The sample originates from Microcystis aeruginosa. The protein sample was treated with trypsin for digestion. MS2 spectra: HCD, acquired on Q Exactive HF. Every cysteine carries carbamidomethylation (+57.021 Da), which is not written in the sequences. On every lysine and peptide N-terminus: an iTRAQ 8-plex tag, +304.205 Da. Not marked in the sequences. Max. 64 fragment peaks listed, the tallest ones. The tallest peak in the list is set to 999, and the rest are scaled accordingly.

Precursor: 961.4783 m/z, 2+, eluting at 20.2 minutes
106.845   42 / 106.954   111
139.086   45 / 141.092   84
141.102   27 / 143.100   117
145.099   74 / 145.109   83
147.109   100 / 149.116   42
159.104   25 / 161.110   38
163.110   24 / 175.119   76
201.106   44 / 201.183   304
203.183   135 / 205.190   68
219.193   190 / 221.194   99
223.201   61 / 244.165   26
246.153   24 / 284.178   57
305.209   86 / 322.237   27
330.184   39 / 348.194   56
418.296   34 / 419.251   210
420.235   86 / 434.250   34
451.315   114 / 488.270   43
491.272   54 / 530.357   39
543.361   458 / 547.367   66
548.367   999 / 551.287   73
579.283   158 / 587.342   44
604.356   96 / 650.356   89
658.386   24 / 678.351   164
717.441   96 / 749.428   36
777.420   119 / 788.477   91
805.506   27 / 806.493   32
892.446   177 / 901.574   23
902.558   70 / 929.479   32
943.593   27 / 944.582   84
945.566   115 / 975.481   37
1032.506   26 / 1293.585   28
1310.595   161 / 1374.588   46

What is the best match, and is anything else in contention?
NCVVDM(ox)GYDPK, 0.99

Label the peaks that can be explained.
[(305.209, "intact tag"), (419.251, "b1"), (451.315, "y1"), (530.357, "y2-H2O"), (548.367, "y2"), (551.287, "a2"), (579.283, "b2"), (650.356, "a3"), (678.351, "b3"), (749.428, "a4"), (777.420, "b4"), (892.446, "b5"), (929.479, "parent-CH4SO++"), (975.481, "b6-CH4SO"), (1032.506, "b7-CH4SO"), (1310.595, "b9-CH4SO"), (1374.588, "b9")]

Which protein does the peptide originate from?
Water-soluble carotenoid protein (MAE_18910, B0JWN3), residues 156 to 166.

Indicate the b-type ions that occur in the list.
b1, b2, b3, b4, b5 and b9.

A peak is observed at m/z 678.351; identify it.
The ion observed at m/z 678.351 is b3. It represents the first 3 residues (NCV), charge 1+.